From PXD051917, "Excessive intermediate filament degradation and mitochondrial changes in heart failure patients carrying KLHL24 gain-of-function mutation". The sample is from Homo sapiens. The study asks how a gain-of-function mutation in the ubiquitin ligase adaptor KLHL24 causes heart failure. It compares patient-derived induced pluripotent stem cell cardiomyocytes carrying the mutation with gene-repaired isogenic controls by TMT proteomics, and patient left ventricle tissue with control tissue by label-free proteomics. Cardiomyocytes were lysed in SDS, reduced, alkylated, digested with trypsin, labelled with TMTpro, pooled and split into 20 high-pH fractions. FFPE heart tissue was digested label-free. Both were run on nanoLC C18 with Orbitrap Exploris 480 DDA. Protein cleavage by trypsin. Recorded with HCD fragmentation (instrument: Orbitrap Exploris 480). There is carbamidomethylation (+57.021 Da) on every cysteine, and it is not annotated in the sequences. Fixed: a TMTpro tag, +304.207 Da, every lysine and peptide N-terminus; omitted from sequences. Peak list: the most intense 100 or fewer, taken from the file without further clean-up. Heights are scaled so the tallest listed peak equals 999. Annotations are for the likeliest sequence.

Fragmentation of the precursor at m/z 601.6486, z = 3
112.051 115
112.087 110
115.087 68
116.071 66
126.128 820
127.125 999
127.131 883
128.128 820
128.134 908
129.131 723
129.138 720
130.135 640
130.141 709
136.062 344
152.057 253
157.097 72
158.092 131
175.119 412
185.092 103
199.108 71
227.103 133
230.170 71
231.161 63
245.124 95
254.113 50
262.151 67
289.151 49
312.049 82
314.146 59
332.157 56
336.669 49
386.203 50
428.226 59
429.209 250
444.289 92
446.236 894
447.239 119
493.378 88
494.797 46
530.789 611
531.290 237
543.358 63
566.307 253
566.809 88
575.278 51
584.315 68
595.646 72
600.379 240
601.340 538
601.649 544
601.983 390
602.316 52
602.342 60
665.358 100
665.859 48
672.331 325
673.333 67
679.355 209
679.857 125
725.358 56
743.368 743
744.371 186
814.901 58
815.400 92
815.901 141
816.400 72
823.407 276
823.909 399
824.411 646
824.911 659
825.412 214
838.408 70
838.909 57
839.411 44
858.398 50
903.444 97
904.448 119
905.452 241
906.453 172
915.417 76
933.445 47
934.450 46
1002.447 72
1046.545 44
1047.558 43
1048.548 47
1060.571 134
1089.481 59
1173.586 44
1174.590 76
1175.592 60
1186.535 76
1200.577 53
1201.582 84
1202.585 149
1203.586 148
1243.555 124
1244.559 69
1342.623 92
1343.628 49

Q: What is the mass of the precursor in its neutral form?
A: 1801.924 Da, calculated as (m/z − 1.00728) × 3.

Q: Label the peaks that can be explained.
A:
- y1, 175.119
- y2, 262.151
- y4, 446.236
- y5, 575.278
- y6, 672.331
- y6++, 336.669
- y7, 743.368
- y8, 858.398
- y9, 915.417
- y10, 1002.447
- y11, 1089.481
- y12, 1186.535
- y13, 1243.555
- y14, 1342.623
- b1++, 231.161
- b8, 1060.571
- b8++, 530.789
- b9++, 566.307
- b11++, 679.355
- y1-NH3, 158.092
- y2-NH3, 245.124
- y3-NH3, 332.157
- y4-H2O, 428.226
- y4-NH3, 429.209
- y7-H2O, 725.358
- b2-NH3, 543.358
- parent-H2O+++, 595.646
- parent+++, 601.649
- internal VG, 157.097
- internal PS, 185.092
- internal PE-CO, 199.108
- internal PE, 227.103
- Imm-R-NH3, 112.087
- tag reporter, 126.128
- tag reporter, 127.125
- tag reporter, 127.131
- tag reporter, 128.128
- tag reporter, 128.134
- tag reporter, 129.131
- tag reporter, 129.138
- tag reporter, 130.135
- tag reporter, 130.141
- y4 M+1, 447.239
- b8++ M+1, 531.290
- b9++ M+1, 566.809
- parent+++ M+1, 601.983
- parent+++ M+2, 602.316
- y6 M+1, 673.333
- b11++ M+1, 679.857
- y7 M+1, 744.371
- y13 M+1, 1244.559
- y14 M+1, 1343.628

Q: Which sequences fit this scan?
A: RVGPSSGDAPEPSSR
Confidence in the match: confident, 99%

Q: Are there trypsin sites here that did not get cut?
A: No cut occurred after R1, so the count is 1.